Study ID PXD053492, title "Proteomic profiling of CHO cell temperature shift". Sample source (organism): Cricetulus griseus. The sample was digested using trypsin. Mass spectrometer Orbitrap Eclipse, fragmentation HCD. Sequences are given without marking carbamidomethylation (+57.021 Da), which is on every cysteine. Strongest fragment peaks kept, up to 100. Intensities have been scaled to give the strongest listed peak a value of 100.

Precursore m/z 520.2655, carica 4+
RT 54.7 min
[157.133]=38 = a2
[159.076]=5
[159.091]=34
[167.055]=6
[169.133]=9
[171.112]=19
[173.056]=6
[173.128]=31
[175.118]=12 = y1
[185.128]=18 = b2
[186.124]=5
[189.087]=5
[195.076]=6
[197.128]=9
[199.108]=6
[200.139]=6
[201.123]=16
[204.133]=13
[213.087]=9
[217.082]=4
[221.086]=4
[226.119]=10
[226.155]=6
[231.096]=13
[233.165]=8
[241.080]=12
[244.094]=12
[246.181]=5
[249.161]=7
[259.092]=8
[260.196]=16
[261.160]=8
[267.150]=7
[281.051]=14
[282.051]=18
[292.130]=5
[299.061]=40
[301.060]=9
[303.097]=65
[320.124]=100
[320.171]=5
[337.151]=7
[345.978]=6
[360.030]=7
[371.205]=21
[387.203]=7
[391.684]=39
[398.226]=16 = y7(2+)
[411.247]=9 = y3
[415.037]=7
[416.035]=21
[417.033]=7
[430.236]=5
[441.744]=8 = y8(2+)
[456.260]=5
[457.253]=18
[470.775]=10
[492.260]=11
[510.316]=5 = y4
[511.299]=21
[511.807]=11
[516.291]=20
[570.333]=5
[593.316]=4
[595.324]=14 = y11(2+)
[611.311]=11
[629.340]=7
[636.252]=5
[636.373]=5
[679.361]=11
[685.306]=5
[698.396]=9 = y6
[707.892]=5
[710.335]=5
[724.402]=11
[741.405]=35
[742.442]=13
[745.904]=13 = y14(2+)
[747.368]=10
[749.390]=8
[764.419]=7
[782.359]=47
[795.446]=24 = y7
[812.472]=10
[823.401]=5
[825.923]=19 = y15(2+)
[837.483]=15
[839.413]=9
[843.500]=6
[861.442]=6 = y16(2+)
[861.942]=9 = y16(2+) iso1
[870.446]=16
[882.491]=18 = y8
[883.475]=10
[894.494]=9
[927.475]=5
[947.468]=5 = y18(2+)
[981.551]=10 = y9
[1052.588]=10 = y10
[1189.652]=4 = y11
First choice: LAGDACTSLHAVSPSTVHVR (confidence 99%)
Mods: only the fixed ones
Matched intensity: 19%
Bonds covered: 13 of 19
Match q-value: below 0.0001
Order not shown by the fragments: L1-A2, G3-D4, T7-L9, S15-T16, H18-V19